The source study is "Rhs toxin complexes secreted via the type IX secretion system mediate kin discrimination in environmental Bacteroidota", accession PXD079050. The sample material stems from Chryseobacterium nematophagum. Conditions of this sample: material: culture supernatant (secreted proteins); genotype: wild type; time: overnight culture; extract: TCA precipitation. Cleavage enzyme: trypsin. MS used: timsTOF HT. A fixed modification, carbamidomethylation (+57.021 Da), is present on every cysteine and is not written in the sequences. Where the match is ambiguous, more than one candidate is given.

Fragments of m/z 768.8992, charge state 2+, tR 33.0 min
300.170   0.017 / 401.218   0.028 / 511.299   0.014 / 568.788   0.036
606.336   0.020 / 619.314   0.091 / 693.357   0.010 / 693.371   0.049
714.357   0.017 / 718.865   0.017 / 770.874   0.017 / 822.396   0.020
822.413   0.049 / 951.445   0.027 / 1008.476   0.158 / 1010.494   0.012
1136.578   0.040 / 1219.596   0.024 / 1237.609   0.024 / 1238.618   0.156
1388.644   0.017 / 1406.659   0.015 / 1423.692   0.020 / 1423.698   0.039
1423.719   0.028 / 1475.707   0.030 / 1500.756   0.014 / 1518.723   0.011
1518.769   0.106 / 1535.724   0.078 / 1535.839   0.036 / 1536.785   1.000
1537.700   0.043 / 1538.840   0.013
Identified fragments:
- 606.336: y5
- 693.371: y6
- 822.413: y7
- 951.445: y8
- 1008.476: y9
- 1136.578: y10
- 568.788: y10^2
- 1237.609: y11
- 619.314: y11^2
- 1423.698: y12
- 300.170: b2
- 401.218: b3
- 1219.596: y11-H2O
- 1406.659: y12-NH3
- 511.299: b4-H2O
- 1536.785: parent
Candidate: LWTKGEESGNFLR, 0.99
PTMs: none
Chemical formula: C69H105N19O21
Theoretical neutral mass: 1535.7732 Da
Mass error: +6.9 ppm
Matched intensity: 72%
Backbone bonds with an ion: 8 of 12
Protein match: Histidine biosynthesis bifunctional protein HisIE (hisI, A0A3M7LBF5)
Position in protein: 54-66
Organism: Chryseobacterium nematophagum
Precursor neutral mass: 1535.784 Da